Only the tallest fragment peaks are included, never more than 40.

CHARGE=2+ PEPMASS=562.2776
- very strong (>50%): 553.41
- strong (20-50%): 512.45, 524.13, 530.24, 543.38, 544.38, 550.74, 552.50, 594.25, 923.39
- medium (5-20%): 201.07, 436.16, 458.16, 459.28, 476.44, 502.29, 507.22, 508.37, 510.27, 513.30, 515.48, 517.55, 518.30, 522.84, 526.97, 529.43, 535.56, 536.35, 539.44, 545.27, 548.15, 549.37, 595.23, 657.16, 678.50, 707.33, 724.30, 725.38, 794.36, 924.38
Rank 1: VTESLSASDSK
P(correct): 0.99
Modified residues: none
Cleavages seen: 6 of 10
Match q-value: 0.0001
Precursor neutral mass: 1122.541 Da
Residues the ladder does not order: V1-T2, S8-K11
Peak identities:
553.41	p-H2O 2+
923.39	y9
594.25	y6
530.24	b5
794.36	y8
924.38	y9 M+1
436.16	y4
507.22	y5
707.33	y7
595.23	y6 M+1
201.07	b2
502.29	a5

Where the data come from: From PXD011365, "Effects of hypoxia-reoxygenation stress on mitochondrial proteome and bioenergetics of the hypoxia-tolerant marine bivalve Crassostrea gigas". Sample organism: Magallana gigas. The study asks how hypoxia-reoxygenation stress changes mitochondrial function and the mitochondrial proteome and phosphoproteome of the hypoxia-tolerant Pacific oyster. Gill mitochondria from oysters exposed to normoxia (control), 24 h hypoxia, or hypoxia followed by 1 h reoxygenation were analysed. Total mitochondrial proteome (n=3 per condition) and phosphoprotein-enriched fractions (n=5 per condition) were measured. Recorded for this sample: material: gill mitochondria; extract: phosphoprotein-enriched mitochondrial proteins. The proteins underwent trypsin digestion. Tandem mass spectra were obtained by CID. MS2 resolution: low (0.5 m/z tolerance).